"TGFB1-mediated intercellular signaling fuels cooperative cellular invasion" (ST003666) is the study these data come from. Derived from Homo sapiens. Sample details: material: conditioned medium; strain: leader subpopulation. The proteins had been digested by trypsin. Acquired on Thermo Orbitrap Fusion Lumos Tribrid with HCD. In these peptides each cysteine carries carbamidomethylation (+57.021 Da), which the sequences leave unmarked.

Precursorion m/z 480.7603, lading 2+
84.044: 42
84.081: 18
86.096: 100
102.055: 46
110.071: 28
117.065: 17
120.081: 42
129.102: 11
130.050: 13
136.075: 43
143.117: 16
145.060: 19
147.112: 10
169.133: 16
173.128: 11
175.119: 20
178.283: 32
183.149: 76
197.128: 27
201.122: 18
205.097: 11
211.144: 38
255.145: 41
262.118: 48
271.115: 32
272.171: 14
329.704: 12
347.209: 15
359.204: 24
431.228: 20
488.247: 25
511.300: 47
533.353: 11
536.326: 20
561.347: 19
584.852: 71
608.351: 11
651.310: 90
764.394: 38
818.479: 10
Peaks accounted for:
175.119,y1
272.171,y2
359.204,y3
488.247,y4
651.310,y5
764.394,y6
431.228,y7 2+
197.128,b2
255.145,y2-NH3
169.133,a2
84.044,imm E-H2O
86.096,imm L/I
102.055,imm E
136.075,imm Y
Proposed peptides:
#1 VPLYESPR [almost certain, 99%]
Modifications: none
Elemental formula: C44H69N11O13
Theoretical neutral mass: 959.5076 Da
Precursor error: -1.6 ppm
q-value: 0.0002
Protein match: DNA damage-binding protein 1 (DDB1, Q16531)
Precursor neutral mass: 959.506 Da